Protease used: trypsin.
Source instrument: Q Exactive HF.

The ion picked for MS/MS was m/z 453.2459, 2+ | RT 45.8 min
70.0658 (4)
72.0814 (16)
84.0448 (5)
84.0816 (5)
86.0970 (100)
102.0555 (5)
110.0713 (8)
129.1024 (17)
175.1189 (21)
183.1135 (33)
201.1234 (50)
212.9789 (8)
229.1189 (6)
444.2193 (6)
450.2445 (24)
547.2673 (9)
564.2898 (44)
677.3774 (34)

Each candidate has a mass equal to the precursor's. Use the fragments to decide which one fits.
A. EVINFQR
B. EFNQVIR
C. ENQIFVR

A.

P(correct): 99%
Explained peaks:
* 72.0814 = immonium V
* 84.0448 = immonium E-H2O
* 86.0970 = immonium L/I
* 102.0555 = a1+
* 175.1189 = y1+
* 201.1234 = a2+
* 229.1189 = b2+
* 450.2445 = y3+
* 547.2673 = y4-NH3+
* 564.2898 = y4+
* 677.3774 = y5+